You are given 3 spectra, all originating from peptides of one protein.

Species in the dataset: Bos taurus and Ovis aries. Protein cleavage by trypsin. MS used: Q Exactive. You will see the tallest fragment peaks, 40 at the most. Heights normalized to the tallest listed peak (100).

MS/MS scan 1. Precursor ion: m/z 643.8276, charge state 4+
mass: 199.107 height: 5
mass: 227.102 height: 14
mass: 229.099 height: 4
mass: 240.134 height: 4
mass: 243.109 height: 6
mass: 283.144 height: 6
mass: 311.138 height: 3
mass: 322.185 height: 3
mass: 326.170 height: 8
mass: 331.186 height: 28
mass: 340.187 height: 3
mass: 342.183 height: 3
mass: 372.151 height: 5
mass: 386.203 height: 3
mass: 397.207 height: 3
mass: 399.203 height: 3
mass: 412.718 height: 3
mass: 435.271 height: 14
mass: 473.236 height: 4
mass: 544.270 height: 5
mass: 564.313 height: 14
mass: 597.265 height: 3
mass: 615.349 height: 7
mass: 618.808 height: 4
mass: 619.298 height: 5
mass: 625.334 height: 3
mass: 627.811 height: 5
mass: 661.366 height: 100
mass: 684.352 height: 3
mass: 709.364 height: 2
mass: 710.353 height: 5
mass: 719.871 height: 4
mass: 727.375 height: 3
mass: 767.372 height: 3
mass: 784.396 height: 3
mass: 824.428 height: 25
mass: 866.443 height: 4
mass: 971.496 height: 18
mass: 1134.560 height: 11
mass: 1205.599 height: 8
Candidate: QKEPMIGVNQELAYFYPELFR
Match confidence: 0.99
Ions assigned:
| m/z | ion |
|---|---|
| 199.107 | int EP-CO |
| 227.102 | int EP |
| 229.099 | int PM |
| 240.134 | b2-NH3 |
| 243.109 | int NQ |
| 283.144 | int YF-CO |
| 311.138 | int YF |
| 322.185 | y2 |
| 331.186 | y5^2+ |
| 340.187 | int PEL |
| 342.183 | int PMI |
| 372.151 | int NQE |
| 386.203 | b3 |
| 399.203 | int PMIG |
| 412.718 | y6^2+ |
| 435.271 | y3 |
| 564.313 | y4 |
| 597.265 | b5-NH3 |
| 618.808 | b11-H2O^2+ |
| 619.298 | b11-NH3^2+ |
| 627.811 | b11^2+ |
| 661.366 | y5 |
| 684.352 | b12^2+ |
| 709.364 | b6-H2O |
| 710.353 | b6-NH3 |
| 719.871 | b13^2+ |
| 727.375 | b6 |
| 767.372 | b7-NH3 |
| 784.396 | b7 |
| 824.428 | y6 |
| 866.443 | b8-NH3 |
| 971.496 | y7 |
| 1134.560 | y8 |
| 1205.599 | y9 |

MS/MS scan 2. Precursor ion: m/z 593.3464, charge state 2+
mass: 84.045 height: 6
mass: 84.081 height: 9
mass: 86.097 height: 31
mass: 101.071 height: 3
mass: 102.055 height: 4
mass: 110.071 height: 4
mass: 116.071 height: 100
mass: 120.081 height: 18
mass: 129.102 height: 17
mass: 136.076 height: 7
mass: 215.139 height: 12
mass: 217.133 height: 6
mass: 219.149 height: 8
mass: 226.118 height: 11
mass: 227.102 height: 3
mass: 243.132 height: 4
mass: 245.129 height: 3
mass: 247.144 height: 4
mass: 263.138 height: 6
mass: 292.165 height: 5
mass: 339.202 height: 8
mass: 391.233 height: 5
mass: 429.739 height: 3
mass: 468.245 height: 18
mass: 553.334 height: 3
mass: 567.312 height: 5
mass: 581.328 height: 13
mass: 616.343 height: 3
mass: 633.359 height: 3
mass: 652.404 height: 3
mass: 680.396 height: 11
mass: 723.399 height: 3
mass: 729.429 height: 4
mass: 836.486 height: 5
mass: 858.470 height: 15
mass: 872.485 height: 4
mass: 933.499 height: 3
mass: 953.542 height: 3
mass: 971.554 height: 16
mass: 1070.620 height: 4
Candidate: YKVPQLEIVP
Match confidence: 0.99
Ions assigned:
| m/z | ion |
|---|---|
| 84.045 | imm(E-H2O) |
| 84.081 | imm(K-NH3) |
| 86.097 | imm(L/I) |
| 101.071 | imm(Q) |
| 102.055 | imm(E) |
| 116.071 | y1 |
| 136.076 | imm(Y) |
| 215.139 | y2 |
| 226.118 | int PQ |
| 243.132 | int LE |
| 292.165 | b2 |
| 339.202 | int PQL |
| 391.233 | b3 |
| 429.739 | b7^2+ |
| 468.245 | int PQLE |
| 581.328 | int PQLEI |
| 616.343 | b5 |
| 680.396 | y6-H2O |
| 729.429 | b6 |
| 858.470 | b7 |
| 953.542 | b8-H2O |
| 971.554 | b8 |
| 1070.620 | b9 |

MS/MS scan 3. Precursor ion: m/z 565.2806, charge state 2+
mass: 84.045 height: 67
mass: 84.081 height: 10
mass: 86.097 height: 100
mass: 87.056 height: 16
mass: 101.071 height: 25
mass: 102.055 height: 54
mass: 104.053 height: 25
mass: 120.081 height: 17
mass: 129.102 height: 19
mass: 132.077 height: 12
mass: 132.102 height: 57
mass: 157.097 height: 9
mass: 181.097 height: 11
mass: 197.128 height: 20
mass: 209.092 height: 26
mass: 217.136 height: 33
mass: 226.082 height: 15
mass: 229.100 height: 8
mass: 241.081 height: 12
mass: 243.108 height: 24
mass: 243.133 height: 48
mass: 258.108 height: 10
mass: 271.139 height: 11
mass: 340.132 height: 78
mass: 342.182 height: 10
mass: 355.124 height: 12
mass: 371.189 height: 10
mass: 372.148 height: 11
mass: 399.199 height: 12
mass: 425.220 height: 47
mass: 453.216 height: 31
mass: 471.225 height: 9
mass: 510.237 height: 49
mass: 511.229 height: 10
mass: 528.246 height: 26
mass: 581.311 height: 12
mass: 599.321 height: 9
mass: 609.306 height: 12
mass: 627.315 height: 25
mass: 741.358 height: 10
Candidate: EPMIGVNQEL
Match confidence: 0.99
Ions assigned:
| m/z | ion |
|---|---|
| 84.045 | imm(E-H2O) |
| 86.097 | imm(L/I) |
| 87.056 | imm(N) |
| 101.071 | imm(Q) |
| 102.055 | a1 |
| 104.053 | imm(M) |
| 129.102 | int GV-CO |
| 132.102 | y1 |
| 157.097 | int GV |
| 209.092 | b2-H2O |
| 229.100 | int PM |
| 243.108 | int NQ |
| 243.133 | y2-H2O |
| 258.108 | int QE |
| 271.139 | int GVN |
| 340.132 | b3-H2O |
| 342.182 | int PMI |
| 371.189 | y3-H2O |
| 372.148 | int NQE |
| 399.199 | int GVNQ |
| 453.216 | b4-H2O |
| 471.225 | b4 |
| 510.237 | b5-H2O |
| 528.246 | b5 |
| 599.321 | a6 |
| 609.306 | b6-H2O |
| 627.315 | b6 |
| 741.358 | b7 |

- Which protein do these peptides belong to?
  Alpha-S1-casein (CSN1S1, P02662, Bos taurus).

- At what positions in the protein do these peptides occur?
  YKVPQLEIVP (119-128), QKEPMIGVNQELAYFYPELFR (146-166), EPMIGVNQEL (148-157).

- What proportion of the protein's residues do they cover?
  31 of the 214 residues, or 14%.